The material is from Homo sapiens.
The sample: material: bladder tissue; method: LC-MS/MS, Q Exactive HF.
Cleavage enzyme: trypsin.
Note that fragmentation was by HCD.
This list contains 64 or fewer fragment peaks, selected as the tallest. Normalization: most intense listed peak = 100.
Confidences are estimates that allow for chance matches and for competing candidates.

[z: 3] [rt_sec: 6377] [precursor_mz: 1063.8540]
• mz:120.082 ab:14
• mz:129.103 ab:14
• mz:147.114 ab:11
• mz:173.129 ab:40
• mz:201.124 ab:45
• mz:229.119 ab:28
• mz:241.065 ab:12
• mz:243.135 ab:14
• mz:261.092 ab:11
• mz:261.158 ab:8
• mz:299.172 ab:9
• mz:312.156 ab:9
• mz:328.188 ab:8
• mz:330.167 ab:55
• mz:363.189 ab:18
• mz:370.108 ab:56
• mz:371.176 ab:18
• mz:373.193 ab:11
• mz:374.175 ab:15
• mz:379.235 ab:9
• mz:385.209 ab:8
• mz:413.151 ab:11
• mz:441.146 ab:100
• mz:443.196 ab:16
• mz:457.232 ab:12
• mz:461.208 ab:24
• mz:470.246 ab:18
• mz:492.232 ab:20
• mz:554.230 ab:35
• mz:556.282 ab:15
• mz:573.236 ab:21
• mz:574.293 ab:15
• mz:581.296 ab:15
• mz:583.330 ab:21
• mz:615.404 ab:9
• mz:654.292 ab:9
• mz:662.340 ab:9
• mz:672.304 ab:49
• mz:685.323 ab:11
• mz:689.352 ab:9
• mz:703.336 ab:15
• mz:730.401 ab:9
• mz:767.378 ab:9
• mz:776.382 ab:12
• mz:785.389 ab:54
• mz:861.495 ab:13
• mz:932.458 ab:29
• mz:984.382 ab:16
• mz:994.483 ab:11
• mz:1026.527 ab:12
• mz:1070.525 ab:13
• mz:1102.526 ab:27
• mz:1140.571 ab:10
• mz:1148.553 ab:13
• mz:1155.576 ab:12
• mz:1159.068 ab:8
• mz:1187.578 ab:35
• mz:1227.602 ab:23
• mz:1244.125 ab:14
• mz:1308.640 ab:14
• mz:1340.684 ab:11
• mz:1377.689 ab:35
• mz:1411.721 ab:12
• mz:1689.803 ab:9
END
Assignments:
147.114	y1 +K
363.189	y3 +SE
492.232	y4 +E
662.340	y6 +AV
776.382	y7 +N
1026.527	y9 +HL
1140.571	y10 +N
1227.602	y11 +S
1340.684	y12 +L
1411.721	y13 +A
1689.803	y15 +MM[+15.9949]
994.483	y18++ +AQV
1102.526	y20++ +SE
1159.068	y21++ +L
1187.578	y22++ +G
1244.125	y23++ +L
1308.640	y24++ +E
201.124	b2 +SL
330.167	b3 +E
461.208	b4 +M
574.293	b5 +L
703.336	b6 +E
129.103	y1-H2O
1070.525	y20-CH4SO++
1155.576	y22-CH4SO++
312.156	b3-H2O
443.196	b4-H2O
556.282	b5-H2O
685.323	b6-H2O
173.129	a2
229.119	int. VE
243.135	int. LE
261.092	int. EM
299.172	int. AQV
374.175	int. LEM
Putative peptide: SLEMLELGLSEAQVMM[+15.9949]ALSNHLNAVESEK
Est. probability: 50%
Other candidates: SLEMLELGLSEAQVM[+15.9949]MALSNHLNAVESEK (prob. 50%)
Positional isomers that this scan does not fully resolve.
Species: Homo sapiens | Measured neutral mass: 3188.540 Da